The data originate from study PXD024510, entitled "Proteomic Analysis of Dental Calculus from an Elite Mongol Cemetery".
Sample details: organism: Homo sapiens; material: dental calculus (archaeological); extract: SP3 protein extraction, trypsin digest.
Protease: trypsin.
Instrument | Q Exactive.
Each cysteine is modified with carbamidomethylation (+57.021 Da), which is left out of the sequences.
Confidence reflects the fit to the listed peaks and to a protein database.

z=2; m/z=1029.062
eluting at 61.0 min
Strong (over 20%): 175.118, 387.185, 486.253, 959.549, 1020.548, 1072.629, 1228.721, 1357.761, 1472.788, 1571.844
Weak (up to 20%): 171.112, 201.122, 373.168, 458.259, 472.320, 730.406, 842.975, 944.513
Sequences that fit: {"VASDLVDEGVITKEEALLR": "confident, 99%"}
PTMs: none | Molecular formula: C89H153N23O32 | Matched intensity: 98% | Cleavages seen: 11 of 18 | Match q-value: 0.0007
Matched peaks:
171.11 → b2
175.12 → y1
373.17 → b4
387.19 → int KEE
458.26 → a5
472.32 → y4
486.25 → b5
730.41 → y6
842.98 → y15++
959.55 → y8
1020.55 → p-NH3++
1072.63 → y9
1228.72 → y11
1357.76 → y12
1472.79 → y13
1571.84 → y14